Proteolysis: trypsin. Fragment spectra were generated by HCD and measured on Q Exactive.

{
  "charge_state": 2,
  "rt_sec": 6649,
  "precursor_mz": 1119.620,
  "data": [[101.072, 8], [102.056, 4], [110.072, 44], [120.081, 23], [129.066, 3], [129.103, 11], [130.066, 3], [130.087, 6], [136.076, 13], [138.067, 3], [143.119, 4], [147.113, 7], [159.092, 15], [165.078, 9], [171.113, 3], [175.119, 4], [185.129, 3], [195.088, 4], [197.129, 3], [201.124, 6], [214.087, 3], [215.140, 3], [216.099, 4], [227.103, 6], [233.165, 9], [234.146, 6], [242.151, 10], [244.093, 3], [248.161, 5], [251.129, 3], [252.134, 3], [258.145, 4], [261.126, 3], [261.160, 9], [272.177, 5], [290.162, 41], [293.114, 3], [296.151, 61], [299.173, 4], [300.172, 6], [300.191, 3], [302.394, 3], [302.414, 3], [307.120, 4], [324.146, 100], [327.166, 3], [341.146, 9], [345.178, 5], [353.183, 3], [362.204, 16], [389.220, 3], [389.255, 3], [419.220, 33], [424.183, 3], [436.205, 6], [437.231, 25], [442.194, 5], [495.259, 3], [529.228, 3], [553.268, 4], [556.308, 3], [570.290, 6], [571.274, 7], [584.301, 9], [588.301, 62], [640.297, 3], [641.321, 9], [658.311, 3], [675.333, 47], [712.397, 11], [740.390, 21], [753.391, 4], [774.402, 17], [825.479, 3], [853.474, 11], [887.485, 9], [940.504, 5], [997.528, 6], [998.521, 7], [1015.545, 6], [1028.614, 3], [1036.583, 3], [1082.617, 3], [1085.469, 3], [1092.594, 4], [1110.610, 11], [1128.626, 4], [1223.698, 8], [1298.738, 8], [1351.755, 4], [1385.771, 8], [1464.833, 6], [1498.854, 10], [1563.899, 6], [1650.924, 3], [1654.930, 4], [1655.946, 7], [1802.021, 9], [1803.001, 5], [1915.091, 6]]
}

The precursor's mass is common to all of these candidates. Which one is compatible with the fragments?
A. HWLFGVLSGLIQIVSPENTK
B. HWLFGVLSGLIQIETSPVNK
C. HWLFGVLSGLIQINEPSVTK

Answer: A
Number of matched b and y ions: 28 for A, 24 for B and 24 for C.

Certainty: very high, 99%
Peak identities: {"y1+": 147.113, "y2+": 248.161, "y3+": 362.204, "y5+": 588.301, "y6+": 675.333, "y7+": 774.402, "y8+": 887.485, "y9+": 1015.545, "y10+": 1128.626, "y12+": 1298.738, "y13+": 1385.771, "y14+": 1498.854, "y16+": 1654.930, "y17+": 1802.021, "y18+": 1915.091, "b2+": 324.146, "b3+": 437.231, "b4+": 584.301, "b5+": 641.321, "b6+": 740.390, "b7+": 853.474, "b8+": 940.504, "b9+": 997.528, "b10+": 1110.610, "b11+": 1223.698, "b12+": 1351.755, "b13+": 1464.833, "b14+": 1563.899, "y1-H2O+": 129.103, "y1-NH3+": 130.087, "y3-NH3+": 345.178, "y5-H2O+": 570.290, "y5-NH3+": 571.274, "y6-NH3+": 658.311, "y9-NH3+": 998.521, "y10-NH3++": 556.308, "b3-H2O+": 419.220, "b10-H2O+": 1092.594, "a2+": 296.151, "a6+": 712.397, "a7+": 825.479, "a10+": 1082.617, "internal GL-CO": 143.119, "internal GL": 171.113, "internal LS": 201.124, "internal NT": 216.099, "internal PE": 227.103, "internal LF-CO": 233.165, "internal IQ": 242.151, "internal EN": 244.093, "internal LSG": 258.145, "internal LF": 261.160, "internal WL-CO": 272.177, "internal WL": 300.172, "internal VLS": 300.191, "internal PEN": 341.146, "internal PENT": 442.194, "Imm-Q": 101.072, "Imm-E": 102.056, "Imm-H": 110.072, "Imm-F": 120.081, "Imm-W": 159.092, "y16+ isotope": 1655.946}